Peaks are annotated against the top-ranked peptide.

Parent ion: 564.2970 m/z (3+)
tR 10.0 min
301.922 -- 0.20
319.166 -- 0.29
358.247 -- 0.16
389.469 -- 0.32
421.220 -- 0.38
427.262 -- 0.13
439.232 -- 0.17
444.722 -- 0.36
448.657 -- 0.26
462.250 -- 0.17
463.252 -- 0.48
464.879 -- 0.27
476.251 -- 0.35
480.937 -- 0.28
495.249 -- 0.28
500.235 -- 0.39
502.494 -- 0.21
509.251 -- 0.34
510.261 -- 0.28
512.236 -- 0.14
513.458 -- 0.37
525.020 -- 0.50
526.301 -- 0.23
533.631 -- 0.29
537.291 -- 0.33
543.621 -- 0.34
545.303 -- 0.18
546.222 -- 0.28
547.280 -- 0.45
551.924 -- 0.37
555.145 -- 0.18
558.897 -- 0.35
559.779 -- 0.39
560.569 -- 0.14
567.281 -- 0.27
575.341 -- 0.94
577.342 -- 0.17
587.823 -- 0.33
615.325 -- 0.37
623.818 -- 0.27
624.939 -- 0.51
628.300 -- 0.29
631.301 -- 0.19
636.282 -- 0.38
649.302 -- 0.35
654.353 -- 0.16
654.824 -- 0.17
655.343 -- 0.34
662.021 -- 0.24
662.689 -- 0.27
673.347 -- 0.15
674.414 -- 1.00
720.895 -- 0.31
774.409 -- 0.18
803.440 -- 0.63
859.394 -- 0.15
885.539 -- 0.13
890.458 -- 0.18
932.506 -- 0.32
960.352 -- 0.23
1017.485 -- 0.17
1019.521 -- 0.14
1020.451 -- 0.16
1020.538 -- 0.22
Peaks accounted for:
358.247	b3
444.722	b8²⁺
462.250	y4
500.235	b9-H2O²⁺
509.251	b9²⁺
510.261	y9²⁺
526.301	b5-H2O
575.341	y5
615.325	b11²⁺
654.353	b6-H2O
655.343	b6-NH3
674.414	y6
803.440	y7
932.506	y8
1017.485	b9
1019.521	y9
Top hit: KKTDAQSEEVISVEK
Reliability: toss-up, 50%
Not ruled out: KKTDAQSEEVLSVEK (toss-up, 50%)
Observed mass: 1689.869 Da

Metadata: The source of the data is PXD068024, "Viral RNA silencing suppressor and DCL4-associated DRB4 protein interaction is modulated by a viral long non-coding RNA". Taxonomy: Nicotiana benthamiana. The study searches for host protein partners of the beet necrotic yellow vein virus silencing suppressor p14 in Nicotiana benthamiana leaves. Partners were captured by anti-Flag immunoprecipitation of transiently expressed Flag-p14 (against untagged p14) and by TurboID proximity labelling of TurboID-EYFP-p14 (against TurboID-EYFP), three biological replicates per construct, followed by LC-MS/MS. The sample: material: leaf; treatment: TurboID-EYFP-p14 (bait); extract: streptavidin enrichment of biotinylated proteins; dose: 200 µM biotin; time: 40 h post-infiltration plus 6 h biotin; method: timsTOF Pro 2, DDA. Digested with trypsin.